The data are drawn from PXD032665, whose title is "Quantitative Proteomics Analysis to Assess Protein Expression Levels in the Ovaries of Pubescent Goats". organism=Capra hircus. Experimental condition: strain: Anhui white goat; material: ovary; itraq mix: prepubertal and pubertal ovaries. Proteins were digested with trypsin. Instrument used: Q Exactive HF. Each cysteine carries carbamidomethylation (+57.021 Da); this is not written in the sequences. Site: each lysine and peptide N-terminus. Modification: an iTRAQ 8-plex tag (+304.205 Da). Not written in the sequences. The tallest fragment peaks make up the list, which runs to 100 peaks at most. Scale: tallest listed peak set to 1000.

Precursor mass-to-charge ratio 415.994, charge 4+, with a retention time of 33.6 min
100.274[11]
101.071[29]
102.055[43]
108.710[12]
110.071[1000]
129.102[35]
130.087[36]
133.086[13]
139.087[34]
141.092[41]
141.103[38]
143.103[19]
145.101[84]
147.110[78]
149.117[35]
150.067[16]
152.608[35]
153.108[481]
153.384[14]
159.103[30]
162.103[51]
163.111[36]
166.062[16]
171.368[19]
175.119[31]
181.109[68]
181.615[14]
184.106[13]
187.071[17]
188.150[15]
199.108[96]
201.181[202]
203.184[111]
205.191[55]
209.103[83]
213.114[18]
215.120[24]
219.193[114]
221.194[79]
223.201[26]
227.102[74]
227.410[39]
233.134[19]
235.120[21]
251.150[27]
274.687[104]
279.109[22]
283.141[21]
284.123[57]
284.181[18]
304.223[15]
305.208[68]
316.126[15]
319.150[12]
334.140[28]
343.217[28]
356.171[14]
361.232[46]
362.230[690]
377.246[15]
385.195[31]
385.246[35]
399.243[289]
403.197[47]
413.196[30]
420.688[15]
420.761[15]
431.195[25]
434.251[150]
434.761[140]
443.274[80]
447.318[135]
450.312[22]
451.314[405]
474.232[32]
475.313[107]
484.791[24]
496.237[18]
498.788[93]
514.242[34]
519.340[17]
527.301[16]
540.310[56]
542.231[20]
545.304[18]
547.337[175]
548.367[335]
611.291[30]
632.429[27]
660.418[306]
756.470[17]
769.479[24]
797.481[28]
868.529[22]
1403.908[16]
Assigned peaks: 110.071 H immonium; 362.230 b1; 451.314 y1; 548.367 y2; 447.318 a2; 475.313 b2; 274.687 y2^2+; 305.208 whole tag; 284.123 int PEG; 102.055 E immonium; 343.217 y3^2+; 545.304 y7^2+; 756.470 y4; 356.171 int FAH
Rank 1: GLPEGFAHPK (99%)
PTMs: only the fixed ones
Order not fixed by the main ion series: E4-F6